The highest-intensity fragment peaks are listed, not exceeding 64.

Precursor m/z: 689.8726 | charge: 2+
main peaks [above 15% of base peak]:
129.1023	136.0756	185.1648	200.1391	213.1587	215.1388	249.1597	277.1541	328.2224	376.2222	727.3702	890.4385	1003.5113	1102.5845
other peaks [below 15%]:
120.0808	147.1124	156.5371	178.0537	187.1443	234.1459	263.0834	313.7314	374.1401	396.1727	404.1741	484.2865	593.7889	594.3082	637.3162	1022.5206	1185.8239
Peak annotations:
y1-H2O: 129.1023
imm Y: 136.0756
y1: 147.1124
internal IV-CO: 185.1648
internal IV: 213.1587
y2: 234.1459
a2: 249.1597
b2: 277.1541
b3: 376.2222
y4: 484.2865
y7: 727.3702
y8: 890.4385
y9: 1003.5113
y10: 1102.5845
Peptide: YIVIYGGEHISK
Confidence in the match: almost certain
Error: +1.0 ppm
Share of listed intensity explained: 71%
Cleavages seen: 7 of 11
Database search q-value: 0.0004
Residues the ladder does not order: Y1-I2, G6-E8, H9-I10

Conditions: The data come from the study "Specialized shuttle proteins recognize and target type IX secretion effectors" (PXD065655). The sample was obtained from Flavobacterium johnsoniae. Recorded for this sample: strain: CJ1827 (streptomycin-resistant derivative of ATCC 17061); material: cell lysate; medium: Casitone Yeast Extract (CYE); extract: anti-GFP co-immunoprecipitation after DSSO cross-linking. Proteolytic enzyme: trypsin. Run on Q Exactive Plus. Fragments with a clear isotope pattern were recalculated as singly charged ions.